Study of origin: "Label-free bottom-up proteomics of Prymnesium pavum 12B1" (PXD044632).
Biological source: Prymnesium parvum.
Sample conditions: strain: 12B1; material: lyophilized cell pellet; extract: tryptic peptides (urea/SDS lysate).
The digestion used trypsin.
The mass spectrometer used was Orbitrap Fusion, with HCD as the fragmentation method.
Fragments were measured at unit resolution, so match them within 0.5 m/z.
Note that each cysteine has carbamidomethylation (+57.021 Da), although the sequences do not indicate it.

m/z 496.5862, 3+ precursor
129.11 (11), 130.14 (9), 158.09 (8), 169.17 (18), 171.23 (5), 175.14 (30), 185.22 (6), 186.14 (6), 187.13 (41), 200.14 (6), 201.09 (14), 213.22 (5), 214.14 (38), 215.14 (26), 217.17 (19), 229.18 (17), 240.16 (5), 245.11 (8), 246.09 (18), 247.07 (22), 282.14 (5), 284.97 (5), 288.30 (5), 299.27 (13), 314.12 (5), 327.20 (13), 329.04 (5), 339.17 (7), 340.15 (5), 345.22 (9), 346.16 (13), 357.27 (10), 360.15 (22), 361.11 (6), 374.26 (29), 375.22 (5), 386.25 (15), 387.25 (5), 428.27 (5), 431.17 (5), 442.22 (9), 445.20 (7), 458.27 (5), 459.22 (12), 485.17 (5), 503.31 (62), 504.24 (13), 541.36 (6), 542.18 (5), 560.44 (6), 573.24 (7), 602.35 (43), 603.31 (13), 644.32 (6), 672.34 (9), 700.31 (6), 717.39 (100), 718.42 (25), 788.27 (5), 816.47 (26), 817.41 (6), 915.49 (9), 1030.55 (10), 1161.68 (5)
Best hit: GGVIMDVVDVEQAR
ID confidence: 99%
Alternative assignments: nothing close
Molecular formula: C62H106N18O22S
Precursor error: -5.5 ppm
Explained intensity: 60%
Backbone bonds with an ion: 11 of 13
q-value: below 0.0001
Source protein: pyridoxal 5'-phosphate synthase (glutamine hydrolyzing) (AB1Y20_006177, A0AB34J3T8)
Location: 37-50
Species: Prymnesium parvum
Observed mass: 1486.737 Da
Residues whose order the peaks leave open: G1-V3
Fragment matches:
mz,ion
158.09,y1-NH3
175.14,y1
214.14,b3
229.18,y2-NH3
246.09,y2
299.27,a4
327.20,b4
357.27,y3-NH3
374.26,y3
375.22,y3+i
386.25,b8^2
485.17,y4-H2O
503.31,y4
504.24,y4+i
573.24,b6
602.35,y5
603.31,y5+i
672.34,b7
700.31,y6-NH3
717.39,y6
718.42,y6+i
816.47,y7
817.41,y7+i
915.49,y8
1030.55,y9
1161.68,y10